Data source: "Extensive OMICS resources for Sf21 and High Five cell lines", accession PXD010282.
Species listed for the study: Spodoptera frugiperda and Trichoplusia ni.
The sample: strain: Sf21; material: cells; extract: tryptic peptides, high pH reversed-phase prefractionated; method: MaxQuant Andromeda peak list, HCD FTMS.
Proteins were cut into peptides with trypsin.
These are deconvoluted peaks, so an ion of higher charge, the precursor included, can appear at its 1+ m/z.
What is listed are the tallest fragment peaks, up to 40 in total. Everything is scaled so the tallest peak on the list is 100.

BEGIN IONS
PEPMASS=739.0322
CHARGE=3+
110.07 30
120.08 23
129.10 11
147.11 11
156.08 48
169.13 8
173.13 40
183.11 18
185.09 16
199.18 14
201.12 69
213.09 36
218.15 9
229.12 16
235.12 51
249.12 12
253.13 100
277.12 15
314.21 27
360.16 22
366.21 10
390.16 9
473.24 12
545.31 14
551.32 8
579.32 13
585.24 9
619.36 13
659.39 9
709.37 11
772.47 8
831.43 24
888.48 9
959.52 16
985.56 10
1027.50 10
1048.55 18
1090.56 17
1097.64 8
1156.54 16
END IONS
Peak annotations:
- 156.08: y(1)
- 253.13: y(2)
- 366.21: y(3)
- 619.36: y(6)
- 831.43: y(8)
- 229.12: b(2)
- 235.12: y(2)-H2O
- 201.12: a(2)
- 185.09: int(DP-CO)
- 213.09: int(DP)
- 360.16: int(PDF)
- 473.24: int(PDFL)
- 579.32: int(PDGPVL)
- 709.37: int(PDFLVH)
- 110.07: immonium H
- 120.08: immonium F
Top candidate: LDPDFLVHFGNEPDGPVLPH
Probability correct: 90%
Modified residues: none | Elemental formula: C103H147N25O30 | Explained intensity: 60% | Backbone bonds with an ion: 6 of 19 | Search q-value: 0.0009 | Observed mass: 2214.075 Da | Termini: one end was not made by the enzyme